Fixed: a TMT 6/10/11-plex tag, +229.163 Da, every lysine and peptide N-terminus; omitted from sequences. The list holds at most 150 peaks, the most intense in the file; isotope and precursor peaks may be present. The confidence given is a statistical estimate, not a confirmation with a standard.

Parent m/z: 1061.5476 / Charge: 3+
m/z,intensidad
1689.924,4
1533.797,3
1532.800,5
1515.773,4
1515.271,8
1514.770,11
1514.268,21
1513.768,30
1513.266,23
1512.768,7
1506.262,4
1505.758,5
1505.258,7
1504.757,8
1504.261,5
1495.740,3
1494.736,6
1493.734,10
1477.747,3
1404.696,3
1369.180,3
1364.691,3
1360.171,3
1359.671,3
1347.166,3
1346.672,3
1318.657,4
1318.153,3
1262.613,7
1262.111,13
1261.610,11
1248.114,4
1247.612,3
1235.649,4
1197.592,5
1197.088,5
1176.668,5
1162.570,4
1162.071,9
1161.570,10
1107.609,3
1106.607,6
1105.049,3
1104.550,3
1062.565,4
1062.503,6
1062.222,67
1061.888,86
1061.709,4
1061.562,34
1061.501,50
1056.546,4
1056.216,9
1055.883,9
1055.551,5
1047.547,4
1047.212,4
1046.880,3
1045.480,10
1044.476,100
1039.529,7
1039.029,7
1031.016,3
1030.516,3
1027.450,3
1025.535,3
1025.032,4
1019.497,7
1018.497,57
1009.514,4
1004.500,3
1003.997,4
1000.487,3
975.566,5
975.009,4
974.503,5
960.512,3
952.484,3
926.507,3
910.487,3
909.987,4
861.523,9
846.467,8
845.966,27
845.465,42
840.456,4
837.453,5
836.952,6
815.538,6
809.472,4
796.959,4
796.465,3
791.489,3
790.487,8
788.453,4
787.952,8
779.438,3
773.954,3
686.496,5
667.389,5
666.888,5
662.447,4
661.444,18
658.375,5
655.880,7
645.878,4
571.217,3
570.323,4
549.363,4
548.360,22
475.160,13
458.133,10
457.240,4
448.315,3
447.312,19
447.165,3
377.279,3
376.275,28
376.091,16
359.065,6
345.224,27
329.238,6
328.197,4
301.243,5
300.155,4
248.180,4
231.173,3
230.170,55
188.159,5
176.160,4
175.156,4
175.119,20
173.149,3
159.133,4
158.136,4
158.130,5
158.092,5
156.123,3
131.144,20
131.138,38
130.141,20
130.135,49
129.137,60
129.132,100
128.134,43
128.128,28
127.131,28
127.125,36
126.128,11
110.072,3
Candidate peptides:
1) VKEMTERLEDEEEMNAELTAK - 99%
Chemical formula: C126[13C]12H231N30[15N]3O47S2; Calculated monoisotopic mass: 3181.6455 Da; Mass error: -7.7 ppm; Matched intensity: 54%; Cleavages seen: 17 of 20; Residues whose order the peaks leave open: M4-E6, L8-E9
Interpreted peaks:
- y1, 376.275
- y2, 447.312
- y3, 548.360
- y4, 661.444
- y5, 790.487
- y6, 861.523
- y7, 975.566
- y8, 1106.607
- y9, 1235.649
- y10, 1364.691
- y11, 1493.734
- y15(2+), 1003.997
- b1, 329.238
- b2, 686.496
- b3, 815.538
- b6, 1176.668
- b7(2+), 666.888
- b9(2+), 787.952
- b10, 1689.924
- b10(2+), 845.465
- b11(2+), 909.987
- b12(2+), 974.503
- b13(2+), 1039.029
- b14(2+), 1104.550
- b15(2+), 1161.570
- b16(2+), 1197.088
- b17(2+), 1261.610
- b18(2+), 1318.153
- y10-H2O, 1346.672
- b7-NH3(2+), 658.375
- b9-NH3(2+), 779.438
- b10-NH3(2+), 836.952
- b13-NH3(2+), 1030.516
- b19-H2O(2+), 1359.671
- a1, 301.243
- p-H2O(3+), 1055.551
- intact tag, 230.170
- reporter, 126.128
- reporter, 127.125
- reporter, 127.131
- reporter, 128.128
- reporter, 128.134
- reporter, 129.132
- reporter, 129.137
- reporter, 130.135
- reporter, 130.141
- reporter, 131.138
- reporter, 131.144
- intact tag isotope, 231.173
- y1 isotope, 377.279
- y2 isotope, 448.315
- y3 isotope, 549.363
- y4 isotope, 662.447
- b7(2+) isotope, 667.389
- b9(2+) isotope, 788.453
- y5 isotope, 791.489
- b10-NH3(2+) isotope, 837.453
- b10(2+) isotope, 845.966
- b10(2+) 2nd isotope, 846.467
- b11(2+) isotope, 910.487
- b12(2+) isotope, 975.009
- y15(2+) isotope, 1004.500
- b13-NH3(2+) isotope, 1031.016
- b13(2+) isotope, 1039.529
- p-H2O(3+) isotope, 1055.883
- p-H2O(3+) 2nd isotope, 1056.216
- p-H2O(3+) 3rd isotope, 1056.546
- b14(2+) isotope, 1105.049
- y8 isotope, 1107.609
- b15(2+) isotope, 1162.071
- b15(2+) 2nd isotope, 1162.570
- b16(2+) isotope, 1197.592
- b17(2+) isotope, 1262.111
- b17(2+) 2nd isotope, 1262.613
- b18(2+) isotope, 1318.657
- b19-H2O(2+) isotope, 1360.171
- y11 isotope, 1494.736
- y11 2nd isotope, 1495.740

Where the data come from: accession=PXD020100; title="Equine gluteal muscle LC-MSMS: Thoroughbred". Organism(s): Equus caballus. Cleaved with trypsin. Spectra were acquired on Q Exactive HF.